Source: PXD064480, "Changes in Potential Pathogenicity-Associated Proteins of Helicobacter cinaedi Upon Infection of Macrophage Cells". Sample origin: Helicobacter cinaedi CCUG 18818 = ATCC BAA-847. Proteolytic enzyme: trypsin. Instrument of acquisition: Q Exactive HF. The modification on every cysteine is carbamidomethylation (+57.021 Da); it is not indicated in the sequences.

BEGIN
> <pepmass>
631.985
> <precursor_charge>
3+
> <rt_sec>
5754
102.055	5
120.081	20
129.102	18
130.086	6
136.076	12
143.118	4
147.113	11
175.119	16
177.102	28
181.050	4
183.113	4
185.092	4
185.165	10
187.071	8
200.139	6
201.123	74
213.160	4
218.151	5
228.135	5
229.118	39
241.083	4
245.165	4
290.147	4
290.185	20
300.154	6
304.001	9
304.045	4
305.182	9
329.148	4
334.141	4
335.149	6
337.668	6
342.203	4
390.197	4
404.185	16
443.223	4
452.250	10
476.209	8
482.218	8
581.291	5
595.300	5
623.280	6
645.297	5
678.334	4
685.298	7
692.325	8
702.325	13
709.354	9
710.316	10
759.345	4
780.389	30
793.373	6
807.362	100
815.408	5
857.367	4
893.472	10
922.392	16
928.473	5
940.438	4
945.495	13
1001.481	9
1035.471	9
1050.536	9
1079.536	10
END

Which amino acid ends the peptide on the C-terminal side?
Lysine, i.e. K.

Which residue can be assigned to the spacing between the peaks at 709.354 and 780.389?
Observed difference: 71.035. Matching residue: alanine (A). Residue mass: 71.037.

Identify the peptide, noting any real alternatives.
CKENLGIGEIAQEFSAK
ID confidence: high, 99%
Other possibilities: none close

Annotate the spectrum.
ion	m/z
immonium E	102.055
immonium F	120.081
y(1)-H2O	129.102
y(1)-NH3	130.086
y(1)	147.113
y(2)-H2O	200.139
y(2)-NH3	201.123
y(2)	218.151
int(GIG)	228.135
int(IGE)	300.154
y(3)	305.182
int(AQE)	329.148
y(4)	452.250
y(5)	581.291
b(5)	645.297
b(6)-NH3	685.298
y(6)-NH3	692.325
b(6)	702.325
y(6)	709.354
y(7)	780.389
b(7)	815.408
y(8)	893.472
b(9)	1001.481
y(10)	1079.536